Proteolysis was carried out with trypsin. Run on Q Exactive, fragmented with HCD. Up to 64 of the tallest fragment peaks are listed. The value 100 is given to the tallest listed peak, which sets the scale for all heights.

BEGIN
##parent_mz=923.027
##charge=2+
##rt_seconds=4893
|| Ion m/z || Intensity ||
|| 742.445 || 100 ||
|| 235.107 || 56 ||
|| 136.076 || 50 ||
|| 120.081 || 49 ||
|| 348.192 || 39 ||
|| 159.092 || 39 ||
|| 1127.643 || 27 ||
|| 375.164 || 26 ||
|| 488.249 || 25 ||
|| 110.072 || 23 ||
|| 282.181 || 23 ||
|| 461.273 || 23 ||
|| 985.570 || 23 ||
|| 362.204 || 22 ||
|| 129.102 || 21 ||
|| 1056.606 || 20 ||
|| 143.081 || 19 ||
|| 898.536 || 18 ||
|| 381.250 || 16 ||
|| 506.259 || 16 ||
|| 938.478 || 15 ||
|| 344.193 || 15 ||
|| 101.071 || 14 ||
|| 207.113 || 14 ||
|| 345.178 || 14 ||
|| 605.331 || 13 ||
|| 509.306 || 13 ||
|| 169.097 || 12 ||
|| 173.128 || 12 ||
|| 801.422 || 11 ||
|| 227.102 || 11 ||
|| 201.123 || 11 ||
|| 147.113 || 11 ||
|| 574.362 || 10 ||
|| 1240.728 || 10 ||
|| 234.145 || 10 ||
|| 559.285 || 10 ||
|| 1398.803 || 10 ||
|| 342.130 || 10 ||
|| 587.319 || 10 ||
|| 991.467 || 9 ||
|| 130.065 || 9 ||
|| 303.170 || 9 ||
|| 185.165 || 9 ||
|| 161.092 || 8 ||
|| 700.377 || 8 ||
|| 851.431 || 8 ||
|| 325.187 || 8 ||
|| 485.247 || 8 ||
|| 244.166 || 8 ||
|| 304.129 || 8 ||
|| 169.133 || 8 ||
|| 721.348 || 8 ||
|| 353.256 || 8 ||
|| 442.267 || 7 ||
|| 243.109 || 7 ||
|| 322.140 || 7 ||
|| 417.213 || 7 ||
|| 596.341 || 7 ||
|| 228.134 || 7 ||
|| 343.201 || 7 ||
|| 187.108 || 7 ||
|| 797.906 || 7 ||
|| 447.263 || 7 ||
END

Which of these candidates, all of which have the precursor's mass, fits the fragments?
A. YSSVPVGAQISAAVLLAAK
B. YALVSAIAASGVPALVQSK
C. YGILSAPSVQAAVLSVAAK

Select B (YALVSAIAASGVPALVQSK). Series b and y, matched ions: 1 for A, 16 for B and 5 for C.

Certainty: very high
Labelled peaks:
101.071 → imm Q
129.102 → y1-H2O
136.076 → imm Y
143.081 → internal-AA
147.113 → y1
169.097 → internal-PA
187.108 → internal-VS
207.113 → a2
228.134 → internal-VQ
234.145 → y2
235.107 → b2
282.181 → internal-PAL
325.187 → internal-GVPA
343.201 → internal-SAIA
344.193 → y3-H2O
345.178 → y3-NH3
348.192 → b3
362.204 → y3
381.250 → internal-VPAL
447.263 → b4
461.273 → y4
509.306 → internal-PALVQ
574.362 → y5
587.319 → b6-H2O
596.341 → internal-PALVQS
605.331 → b6
742.445 → y7
898.536 → y9
985.570 → y10
1056.606 → y11
1127.643 → y12
1240.728 → y13
1398.803 → y15